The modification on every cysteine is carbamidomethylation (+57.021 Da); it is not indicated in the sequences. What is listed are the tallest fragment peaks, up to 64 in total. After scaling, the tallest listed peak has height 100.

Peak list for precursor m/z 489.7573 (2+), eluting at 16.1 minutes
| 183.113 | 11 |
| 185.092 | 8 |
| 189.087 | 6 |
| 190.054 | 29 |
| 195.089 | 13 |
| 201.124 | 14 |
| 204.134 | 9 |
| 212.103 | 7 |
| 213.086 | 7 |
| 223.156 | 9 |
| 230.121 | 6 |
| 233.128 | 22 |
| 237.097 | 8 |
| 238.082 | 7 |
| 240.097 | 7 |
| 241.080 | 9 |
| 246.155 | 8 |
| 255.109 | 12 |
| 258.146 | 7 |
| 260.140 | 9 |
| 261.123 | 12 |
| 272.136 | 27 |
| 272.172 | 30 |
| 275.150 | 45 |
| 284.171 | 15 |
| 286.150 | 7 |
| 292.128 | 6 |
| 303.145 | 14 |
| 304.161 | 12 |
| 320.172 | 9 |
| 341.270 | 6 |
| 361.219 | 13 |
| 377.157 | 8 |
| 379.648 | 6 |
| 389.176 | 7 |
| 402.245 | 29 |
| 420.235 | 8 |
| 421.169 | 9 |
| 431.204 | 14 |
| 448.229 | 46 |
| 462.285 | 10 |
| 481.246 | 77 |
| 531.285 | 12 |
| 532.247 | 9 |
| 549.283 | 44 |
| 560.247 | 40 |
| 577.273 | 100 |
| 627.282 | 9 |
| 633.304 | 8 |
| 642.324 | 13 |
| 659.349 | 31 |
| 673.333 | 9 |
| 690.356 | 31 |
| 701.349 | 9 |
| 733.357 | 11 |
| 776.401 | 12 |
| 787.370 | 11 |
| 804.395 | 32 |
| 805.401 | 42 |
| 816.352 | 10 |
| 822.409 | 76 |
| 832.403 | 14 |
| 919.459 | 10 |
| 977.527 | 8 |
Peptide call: RYQELNR
Conf.: high
PTMs: none
Formula: C41H67N15O13
Monoisotopic mass: 977.5043 Da
Intensity explained: 52%
Cleavages seen: 6 of 6
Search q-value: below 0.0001
Ion assignments:
| 183.113 | 11 | (unassigned)
| 185.092 | 8 | (unassigned)
| 189.087 | 6 | (unassigned)
| 190.054 | 29 | (unassigned)
| 195.089 | 13 | (unassigned)
| 201.124 | 14 | (unassigned)
| 204.134 | 9 | (unassigned)
| 212.103 | 7 | (unassigned)
| 213.086 | 7 | (unassigned)
| 223.156 | 9 | (unassigned)
| 230.121 | 6 | (unassigned)
| 233.128 | 22 | (unassigned)
| 237.097 | 8 | (unassigned)
| 238.082 | 7 | (unassigned)
| 240.097 | 7 | (unassigned)
| 241.080 | 9 | (unassigned)
| 246.155 | 8 | (unassigned)
| 255.109 | 12 | (unassigned)
| 258.146 | 7 | (unassigned)
| 260.140 | 9 | (unassigned)
| 261.123 | 12 | (unassigned)
| 272.136 | 27 | (y2-NH3+)
| 272.172 | 30 | (unassigned)
| 275.150 | 45 | (unassigned)
| 284.171 | 15 | (unassigned)
| 286.150 | 7 | (unassigned)
| 292.128 | 6 | (int YQ)
| 303.145 | 14 | (b2-NH3+)
| 304.161 | 12 | (unassigned)
| 320.172 | 9 | (b2+)
| 341.270 | 6 | (unassigned)
| 361.219 | 13 | (unassigned)
| 377.157 | 8 | (unassigned)
| 379.648 | 6 | (unassigned)
| 389.176 | 7 | (unassigned)
| 402.245 | 29 | (y3+)
| 420.235 | 8 | (a3+)
| 421.169 | 9 | (int YQE)
| 431.204 | 14 | (b3-NH3+)
| 448.229 | 46 | (b3+)
| 462.285 | 10 | (unassigned)
| 481.246 | 77 | (precursor-NH3++)
| 531.285 | 12 | (y4+)
| 532.247 | 9 | (unassigned)
| 549.283 | 44 | (unassigned)
| 560.247 | 40 | (b4-NH3+)
| 577.273 | 100 | (b4+)
| 627.282 | 9 | (unassigned)
| 633.304 | 8 | (unassigned)
| 642.324 | 13 | (y5-NH3+)
| 659.349 | 31 | (y5+)
| 673.333 | 9 | (b5-NH3+)
| 690.356 | 31 | (b5+)
| 701.349 | 9 | (unassigned)
| 733.357 | 11 | (unassigned)
| 776.401 | 12 | (a6+)
| 787.370 | 11 | (b6-NH3+)
| 804.395 | 32 | (b6+)
| 805.401 | 42 | (unassigned)
| 816.352 | 10 | (unassigned)
| 822.409 | 76 | (y6+)
| 832.403 | 14 | (unassigned)
| 919.459 | 10 | (unassigned)
| 977.527 | 8 | (unassigned)

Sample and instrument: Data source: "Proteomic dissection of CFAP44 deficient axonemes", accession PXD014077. The biological material was derived from Leishmania mexicana MHOM/GT/2001/U1103. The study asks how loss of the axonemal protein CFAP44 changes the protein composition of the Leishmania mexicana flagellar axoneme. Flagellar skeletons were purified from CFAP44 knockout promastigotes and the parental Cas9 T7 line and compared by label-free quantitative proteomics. Experimental condition: strain: MHOM/GT/2001/U1103 Cas9 T7; material: flagellar skeletons (axonemes) of promastigotes; genotype: parental (Cas9 T7); extract: detergent- and salt-insoluble flagellar skeleton fraction. The proteins were cleaved with trypsin. Precursors were fragmented using HCD; instrument: Q Exactive.